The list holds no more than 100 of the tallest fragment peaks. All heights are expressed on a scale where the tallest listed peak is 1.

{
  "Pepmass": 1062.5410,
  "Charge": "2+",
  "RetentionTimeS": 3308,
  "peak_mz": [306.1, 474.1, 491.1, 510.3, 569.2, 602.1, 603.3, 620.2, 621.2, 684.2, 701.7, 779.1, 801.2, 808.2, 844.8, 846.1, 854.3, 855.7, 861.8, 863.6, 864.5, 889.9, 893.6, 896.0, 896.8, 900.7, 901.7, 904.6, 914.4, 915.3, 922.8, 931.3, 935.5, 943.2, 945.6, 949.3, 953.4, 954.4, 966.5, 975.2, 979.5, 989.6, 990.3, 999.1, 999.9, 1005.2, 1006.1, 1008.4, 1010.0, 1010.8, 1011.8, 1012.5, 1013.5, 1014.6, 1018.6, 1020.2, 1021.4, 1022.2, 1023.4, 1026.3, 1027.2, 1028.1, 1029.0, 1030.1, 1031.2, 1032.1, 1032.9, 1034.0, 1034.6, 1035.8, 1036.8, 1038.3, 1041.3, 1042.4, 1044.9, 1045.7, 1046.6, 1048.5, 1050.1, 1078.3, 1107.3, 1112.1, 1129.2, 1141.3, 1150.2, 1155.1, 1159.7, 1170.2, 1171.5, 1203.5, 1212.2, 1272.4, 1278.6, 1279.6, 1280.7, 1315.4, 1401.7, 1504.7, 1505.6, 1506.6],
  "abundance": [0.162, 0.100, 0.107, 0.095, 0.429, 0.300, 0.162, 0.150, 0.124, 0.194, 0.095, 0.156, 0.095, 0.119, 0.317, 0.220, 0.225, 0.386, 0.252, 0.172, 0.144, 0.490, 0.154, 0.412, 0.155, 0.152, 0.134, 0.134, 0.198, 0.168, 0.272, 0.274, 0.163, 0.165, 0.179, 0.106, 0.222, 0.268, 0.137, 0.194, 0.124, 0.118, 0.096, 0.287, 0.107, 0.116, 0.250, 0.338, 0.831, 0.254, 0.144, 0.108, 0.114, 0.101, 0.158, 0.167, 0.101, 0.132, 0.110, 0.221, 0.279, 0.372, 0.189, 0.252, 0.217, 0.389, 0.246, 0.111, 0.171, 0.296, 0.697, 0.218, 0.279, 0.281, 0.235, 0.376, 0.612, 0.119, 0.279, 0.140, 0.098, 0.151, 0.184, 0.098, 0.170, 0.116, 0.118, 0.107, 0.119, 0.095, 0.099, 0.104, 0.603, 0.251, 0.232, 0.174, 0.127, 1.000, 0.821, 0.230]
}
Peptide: (+57.02)-YLGTQPEPDIVGLDSGHIR, probability 0.65; alternatively another sequence or form, probability 0.35
Peak annotations: y5 (569.2), y6 +D (684.2), y8 +GL (854.3), y9 +V (953.4), y12 +PDI (1278.6), y14 +PE (1504.7), y17(2+) +GTQ (896.0), b5 (620.2), b7 +PE (846.1), b10 +PDI (1171.5), y10-H2O (1048.5), b4-H2O (474.1), b5-H2O (602.1), b9-NH3 (1041.3), a2 (306.1), y12 isotope (1279.6), y14 isotope (1505.6)

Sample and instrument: The sample: material: liver. Proteolysis: trypsin. Fragmentation was carried out by CID. MS2 resolution: low (0.5 m/z tolerance).